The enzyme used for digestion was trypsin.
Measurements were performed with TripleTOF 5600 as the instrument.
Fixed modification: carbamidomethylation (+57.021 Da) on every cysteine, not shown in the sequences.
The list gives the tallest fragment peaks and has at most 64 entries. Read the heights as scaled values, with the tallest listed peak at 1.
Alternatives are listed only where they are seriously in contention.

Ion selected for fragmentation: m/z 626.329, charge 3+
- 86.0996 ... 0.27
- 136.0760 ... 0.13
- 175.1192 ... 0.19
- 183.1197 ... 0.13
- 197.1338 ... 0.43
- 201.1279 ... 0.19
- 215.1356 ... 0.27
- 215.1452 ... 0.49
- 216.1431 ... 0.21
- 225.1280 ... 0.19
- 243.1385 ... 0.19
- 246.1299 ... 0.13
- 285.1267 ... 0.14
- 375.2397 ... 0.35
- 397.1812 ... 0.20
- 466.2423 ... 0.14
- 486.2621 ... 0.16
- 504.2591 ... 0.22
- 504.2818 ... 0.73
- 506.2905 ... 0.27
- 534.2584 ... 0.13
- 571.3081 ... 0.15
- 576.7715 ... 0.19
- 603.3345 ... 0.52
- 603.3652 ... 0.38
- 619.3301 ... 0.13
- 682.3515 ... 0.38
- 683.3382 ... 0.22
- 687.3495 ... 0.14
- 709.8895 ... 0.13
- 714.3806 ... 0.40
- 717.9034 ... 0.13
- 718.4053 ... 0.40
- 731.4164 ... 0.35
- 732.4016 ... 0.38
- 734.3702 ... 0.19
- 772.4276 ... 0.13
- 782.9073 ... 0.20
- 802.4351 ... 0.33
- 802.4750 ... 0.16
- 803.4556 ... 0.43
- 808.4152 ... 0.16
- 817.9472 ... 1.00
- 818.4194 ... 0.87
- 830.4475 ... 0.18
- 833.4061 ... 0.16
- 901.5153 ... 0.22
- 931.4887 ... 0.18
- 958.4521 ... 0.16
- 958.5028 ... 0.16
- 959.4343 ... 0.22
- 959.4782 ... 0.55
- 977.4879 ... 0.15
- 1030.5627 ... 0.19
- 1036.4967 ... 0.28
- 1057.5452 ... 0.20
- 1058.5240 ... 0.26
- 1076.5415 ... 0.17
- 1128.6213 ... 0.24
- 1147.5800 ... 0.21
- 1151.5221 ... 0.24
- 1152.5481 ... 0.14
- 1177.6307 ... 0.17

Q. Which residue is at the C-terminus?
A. R, that is, arginine.

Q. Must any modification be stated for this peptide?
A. No, none.

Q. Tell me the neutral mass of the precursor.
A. 1875.965 Da [(m/z − 1.00728) × 3].

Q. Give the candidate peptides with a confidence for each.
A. {"EIAETRFEVAQVESLR": "firm, 99%"}

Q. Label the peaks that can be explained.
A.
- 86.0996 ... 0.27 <immonium L/I>
- 136.0760 ... 0.13 <?>
- 175.1192 ... 0.19 <y1>
- 183.1197 ... 0.13 <?>
- 197.1338 ... 0.43 <?>
- 201.1279 ... 0.19 <?>
- 215.1356 ... 0.27 <a2>
- 215.1452 ... 0.49 <?>
- 216.1431 ... 0.21 <?>
- 225.1280 ... 0.19 <b2-H2O>
- 243.1385 ... 0.19 <b2>
- 246.1299 ... 0.13 <?>
- 285.1267 ... 0.14 <?>
- 375.2397 ... 0.35 <y3>
- 397.1812 ... 0.20 <?>
- 466.2423 ... 0.14 <?>
- 486.2621 ... 0.16 <y4-H2O>
- 504.2591 ... 0.22 <?>
- 504.2818 ... 0.73 <y4>
- 506.2905 ... 0.27 <?>
- 534.2584 ... 0.13 <?>
- 571.3081 ... 0.15 <?>
- 576.7715 ... 0.19 <?>
- 603.3345 ... 0.52 <y5>
- 603.3652 ... 0.38 <?>
- 619.3301 ... 0.13 <?>
- 682.3515 ... 0.38 <b6-H2O>
- 683.3382 ... 0.22 <b6-NH3>
- 687.3495 ... 0.14 <b12²⁺>
- 709.8895 ... 0.13 <?>
- 714.3806 ... 0.40 <y6-NH3>
- 717.9034 ... 0.13 <y12²⁺>
- 718.4053 ... 0.40 <?>
- 731.4164 ... 0.35 <y6>
- 732.4016 ... 0.38 <?>
- 734.3702 ... 0.19 <?>
- 772.4276 ... 0.13 <?>
- 782.9073 ... 0.20 <?>
- 802.4351 ... 0.33 <y7>
- 802.4750 ... 0.16 <?>
- 803.4556 ... 0.43 <?>
- 808.4152 ... 0.16 <?>
- 817.9472 ... 1.00 <y14²⁺>
- 818.4194 ... 0.87 <?>
- 830.4475 ... 0.18 <?>
- 833.4061 ... 0.16 <?>
- 901.5153 ... 0.22 <y8>
- 931.4887 ... 0.18 <?>
- 958.4521 ... 0.16 <b8-H2O>
- 958.5028 ... 0.16 <?>
- 959.4343 ... 0.22 <b8-NH3>
- 959.4782 ... 0.55 <?>
- 977.4879 ... 0.15 <?>
- 1030.5627 ... 0.19 <y9>
- 1036.4967 ... 0.28 <?>
- 1057.5452 ... 0.20 <b9-H2O>
- 1058.5240 ... 0.26 <b9-NH3>
- 1076.5415 ... 0.17 <?>
- 1128.6213 ... 0.24 <?>
- 1147.5800 ... 0.21 <?>
- 1151.5221 ... 0.24 <?>
- 1152.5481 ... 0.14 <?>
- 1177.6307 ... 0.17 <y10>

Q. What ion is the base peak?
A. m/z 817.9472 represents y14²⁺, namely the last 14 residues (AETRFEVAQVESLR), charge 2+.

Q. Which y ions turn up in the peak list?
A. y1, y3, y4, y5, y6, y7, y8, y9, y10, y12 and y14.